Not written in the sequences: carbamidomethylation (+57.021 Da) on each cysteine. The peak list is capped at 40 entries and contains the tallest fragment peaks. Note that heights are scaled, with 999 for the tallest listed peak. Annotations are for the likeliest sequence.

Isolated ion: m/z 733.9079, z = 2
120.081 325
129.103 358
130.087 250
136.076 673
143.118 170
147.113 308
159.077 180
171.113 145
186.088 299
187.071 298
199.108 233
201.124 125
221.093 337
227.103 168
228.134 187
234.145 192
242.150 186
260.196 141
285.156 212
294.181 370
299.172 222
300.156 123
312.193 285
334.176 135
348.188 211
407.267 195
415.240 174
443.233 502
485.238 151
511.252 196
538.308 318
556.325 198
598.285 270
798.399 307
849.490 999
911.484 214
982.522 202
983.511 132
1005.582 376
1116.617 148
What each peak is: 120.081 is imm. F, 129.103 is y1-18, 130.087 is y1-17, 136.076 is imm. Y, 143.118 is GI-28 internal, 147.113 is y1, 171.113 is GI internal, 186.088 is QG internal, 199.108 is PT internal, 221.093 is b2, 242.150 is IQ internal, 285.156 is QGV internal, 294.181 is y2, 299.172 is GIQ internal, 312.193 is PTL internal, 334.176 is b3, 407.267 is y3, 443.233 is PTLM internal, 538.308 is y4, 849.490 is y7, 1005.582 is y9, 1116.617 is y10-17
Proposed sequence: YGIQGVPTLMIFK (0.99)
Elemental formula: C70H111N15O17S
Theoretical neutral mass: 1465.8003 Da
Precursor mass error: +0.6 ppm
Share of listed intensity explained: 67%
Bonds covered: 8 of 12

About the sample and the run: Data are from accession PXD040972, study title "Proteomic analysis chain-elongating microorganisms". Conditions of this sample: organism: Clostridium kluyveri-dominated enrichment culture; material: cell pellet; medium: mineral medium. Enzymatic digestion was performed using trypsin. MS2 spectra: HCD, acquired on Q Exactive.